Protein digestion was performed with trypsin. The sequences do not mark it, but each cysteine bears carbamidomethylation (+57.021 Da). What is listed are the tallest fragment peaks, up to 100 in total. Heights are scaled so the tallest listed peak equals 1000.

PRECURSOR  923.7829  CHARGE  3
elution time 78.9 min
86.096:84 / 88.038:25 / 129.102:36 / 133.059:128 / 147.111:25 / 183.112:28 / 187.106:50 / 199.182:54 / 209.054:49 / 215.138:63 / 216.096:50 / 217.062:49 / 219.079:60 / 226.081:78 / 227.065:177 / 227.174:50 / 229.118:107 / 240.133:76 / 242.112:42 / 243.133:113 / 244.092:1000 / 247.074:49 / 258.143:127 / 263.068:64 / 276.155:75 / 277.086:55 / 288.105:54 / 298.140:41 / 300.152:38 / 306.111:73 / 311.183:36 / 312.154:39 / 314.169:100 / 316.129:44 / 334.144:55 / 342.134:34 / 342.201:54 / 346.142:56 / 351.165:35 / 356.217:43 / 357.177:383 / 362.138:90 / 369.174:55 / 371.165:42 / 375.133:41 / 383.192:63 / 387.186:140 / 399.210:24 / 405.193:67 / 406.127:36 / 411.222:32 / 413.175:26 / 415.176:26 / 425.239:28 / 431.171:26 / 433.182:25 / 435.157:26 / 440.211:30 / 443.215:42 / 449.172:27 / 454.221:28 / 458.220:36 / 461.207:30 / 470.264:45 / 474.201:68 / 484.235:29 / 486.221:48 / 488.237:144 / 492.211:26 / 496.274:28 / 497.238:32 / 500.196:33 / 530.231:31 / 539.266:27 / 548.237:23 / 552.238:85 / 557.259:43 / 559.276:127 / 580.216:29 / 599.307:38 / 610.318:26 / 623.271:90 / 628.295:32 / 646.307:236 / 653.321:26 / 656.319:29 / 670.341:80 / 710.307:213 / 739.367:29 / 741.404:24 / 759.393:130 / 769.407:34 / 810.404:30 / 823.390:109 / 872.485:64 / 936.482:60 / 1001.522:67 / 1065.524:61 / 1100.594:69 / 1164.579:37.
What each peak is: 86.096 [immonium L/I]; 88.038 [a1]; 129.102 [y1-H2O]; 147.111 [y1]; 187.106 [VS internal]; 199.182 [II-CO internal]; 215.138 [IE-CO internal]; 216.096 [a2]; 219.079 [MS internal]; 226.081 [b2-H2O]; 227.065 [b2-NH3]; 227.174 [II internal]; 229.118 [VE internal]; 243.133 [IE internal]; 244.092 [b2]; 258.143 [y2-H2O]; 263.068 [M(ox)D internal]; 276.155 [y2]; 277.086 [M(ox)E internal]; 288.105 [SAM(ox)-H2O internal]; 300.152 [EAV internal]; 306.111 [SAM(ox) internal]; 314.169 [IEA internal]; 316.129 [SVM(ox)-H2O internal]; 334.144 [SVM(ox) internal]; 342.201 [VEL internal]; 356.217 [IIE internal]; 357.177 [b3]; 362.138 [VM(ox)D internal]; 387.186 [y3-H2O]; 405.193 [y3]; 406.127 [M(ox)EE internal]; 435.157 [SAM(ox)E internal]; 443.215 [DVVE internal]; 449.172 [SVM(ox)D internal]; 461.207 [VM(ox)DV internal]; 470.264 [b4]; 488.237 [y4-CH4SO]; 552.238 [y4]; 559.276 [y5-CH4SO]; 599.307 [b5]; 623.271 [y5]; 646.307 [y6-CH4SO]; 653.321 [b6-NH3]; 670.341 [b6]; 710.307 [y6]; 759.393 [y7-CH4SO]; 769.407 [b7]; 823.390 [y7]; 872.485 [y8-CH4SO]; 936.482 [y8]; 1001.522 [y9-CH4SO]; 1065.524 [y9]; 1100.594 [y10-CH4SO]; 1164.579 [y10]
Putative peptide: DQIIEAVSAMSVM(ox)DVVELISAM(ox)EEK
Posterior probability: 0.55
Could also be: DQIIEAVSAM(ox)SVMDVVELISAM(ox)EEK [0.40]
Neutral mass: 2768.327 Da